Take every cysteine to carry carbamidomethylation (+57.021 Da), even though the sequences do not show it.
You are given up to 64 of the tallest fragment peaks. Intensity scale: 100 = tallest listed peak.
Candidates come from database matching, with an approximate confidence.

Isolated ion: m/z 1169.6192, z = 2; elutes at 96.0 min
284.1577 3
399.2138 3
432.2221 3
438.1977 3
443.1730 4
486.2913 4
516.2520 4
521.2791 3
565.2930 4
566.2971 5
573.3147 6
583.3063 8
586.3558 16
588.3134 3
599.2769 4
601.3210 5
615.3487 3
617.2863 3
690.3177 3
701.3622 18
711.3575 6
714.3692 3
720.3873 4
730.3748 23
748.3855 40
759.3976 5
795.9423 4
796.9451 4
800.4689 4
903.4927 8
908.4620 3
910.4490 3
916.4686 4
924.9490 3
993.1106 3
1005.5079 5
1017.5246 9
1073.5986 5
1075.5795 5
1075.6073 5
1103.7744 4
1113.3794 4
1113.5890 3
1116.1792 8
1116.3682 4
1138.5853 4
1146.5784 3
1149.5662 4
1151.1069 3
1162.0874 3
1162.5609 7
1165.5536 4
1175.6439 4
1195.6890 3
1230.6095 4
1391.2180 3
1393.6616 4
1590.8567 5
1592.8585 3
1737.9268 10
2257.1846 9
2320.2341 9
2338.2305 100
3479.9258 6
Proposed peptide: ADTLSLFPATFVTAAM(ox)VPLATGK
ID confidence: fairly confident, 90%
Runners-up: none found
PTMs: oxidation on M16
Elemental formula: C107H172N24O32S
Error: -2.2 ppm
Matched intensity: 53%
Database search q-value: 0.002
Observed mass: 2337.224 Da
Order taken from the database: A1-L6, P8-A9, F11-V12, T13-A14, A15-V17, P18-K23
Interpreted peaks: 2338.2305 prec+, 748.3855 b7+, 730.3748 b7-H2O+, 586.3558 y6+, 1737.9268 y17+, 1017.5246 b10+, 903.4927 y9+, 583.3063 b6-H2O+, 1075.5795 y11+, 1590.8567 y16+, 601.3210 b6+, 916.4686 b9+, 720.3873 a7+, 795.9423 y16++, 1146.5784 b11-H2O+

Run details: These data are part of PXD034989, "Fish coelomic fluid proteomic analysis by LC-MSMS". Enzyme used for proteolysis: trypsin. Acquisition instrument: timsTOF Pro.